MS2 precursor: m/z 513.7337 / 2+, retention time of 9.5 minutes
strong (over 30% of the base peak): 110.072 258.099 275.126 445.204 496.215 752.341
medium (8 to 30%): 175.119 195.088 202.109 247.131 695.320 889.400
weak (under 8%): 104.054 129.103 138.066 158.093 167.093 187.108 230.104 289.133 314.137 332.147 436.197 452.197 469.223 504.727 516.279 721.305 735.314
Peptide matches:
1) HHGPEYMR	0.99
Modified residues: none | Theoretical neutral mass: 1025.4501 Da | Protein: Hemopexin (HPX, P02790) | Residues: 249-256 | Species: Homo sapiens | Neutral mass: 1025.453 Da | Stretches of unproven order: P4-E5
Matched peaks:
- 104.054: imm. M
- 110.072: imm. H
- 158.093: y1-NH3
- 167.093: int HG-CO
- 175.119: y1
- 195.088: int HG
- 247.131: a2
- 275.126: b2
- 289.133: y2-NH3
- 314.137: b3-H2O
- 332.147: b3
- 436.197: y7-H2O(2+)
- 445.204: y7(2+)
- 452.197: y3-NH3
- 469.223: y3
- 504.727: precursor-H2O(2+)
- 695.320: y5
- 721.305: b6
- 735.314: y6-NH3
- 752.341: y6
- 889.400: y7

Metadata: The sample analysed here came from Homo sapiens. Recorded for this sample: material: blood plasma. Peptides were fragmented with HCD.